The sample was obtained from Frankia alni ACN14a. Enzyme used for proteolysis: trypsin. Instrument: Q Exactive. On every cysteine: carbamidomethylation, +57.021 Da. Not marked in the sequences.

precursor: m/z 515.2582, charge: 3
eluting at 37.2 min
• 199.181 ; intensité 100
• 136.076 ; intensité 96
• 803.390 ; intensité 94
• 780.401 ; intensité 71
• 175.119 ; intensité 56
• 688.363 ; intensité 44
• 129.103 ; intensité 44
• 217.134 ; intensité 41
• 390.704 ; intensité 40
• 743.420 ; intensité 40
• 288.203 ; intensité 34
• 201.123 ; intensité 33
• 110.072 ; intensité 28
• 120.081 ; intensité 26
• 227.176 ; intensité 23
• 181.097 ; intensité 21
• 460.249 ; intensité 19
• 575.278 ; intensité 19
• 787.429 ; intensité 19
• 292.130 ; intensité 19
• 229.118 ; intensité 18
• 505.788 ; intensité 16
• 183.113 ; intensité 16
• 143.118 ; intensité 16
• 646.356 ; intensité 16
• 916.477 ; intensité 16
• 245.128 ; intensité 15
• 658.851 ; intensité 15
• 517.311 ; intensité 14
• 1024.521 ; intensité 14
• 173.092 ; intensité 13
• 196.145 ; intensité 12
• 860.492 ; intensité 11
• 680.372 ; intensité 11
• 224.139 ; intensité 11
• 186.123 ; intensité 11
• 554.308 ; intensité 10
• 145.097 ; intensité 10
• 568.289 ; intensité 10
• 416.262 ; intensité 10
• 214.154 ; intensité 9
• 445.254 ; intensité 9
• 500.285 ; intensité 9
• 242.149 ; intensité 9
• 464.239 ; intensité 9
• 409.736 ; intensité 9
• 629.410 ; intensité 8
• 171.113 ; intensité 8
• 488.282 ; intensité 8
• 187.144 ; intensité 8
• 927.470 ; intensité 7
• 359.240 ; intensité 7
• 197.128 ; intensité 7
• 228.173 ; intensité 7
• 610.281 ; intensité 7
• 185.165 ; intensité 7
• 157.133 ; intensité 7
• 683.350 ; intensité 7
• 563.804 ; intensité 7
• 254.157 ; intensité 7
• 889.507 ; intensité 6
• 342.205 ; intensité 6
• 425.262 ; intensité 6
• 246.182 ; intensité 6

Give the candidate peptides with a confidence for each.
EVYQPFPEEHLR
Chance of being right: 99%

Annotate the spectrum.
110.072 = imm. H, 120.081 = imm. F, 136.076 = imm. Y, 175.119 = y1, 201.123 = a2, 229.118 = b2, 288.203 = y2, 390.704 = y6^2, 425.262 = y3, 464.239 = y7^2, 554.308 = y4, 683.350 = y5, 780.401 = y6, 927.470 = y7, 1024.521 = y8

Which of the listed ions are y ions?
y1, y2, y3, y4, y5, y6, y7 and y8.

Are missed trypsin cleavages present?
No.

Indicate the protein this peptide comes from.
Glutamate synthase, small subunit, nucleotide-binding, 4Fe-4S protein (gltD, Q0RFY4), residues 42 to 53.

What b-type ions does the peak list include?
b2.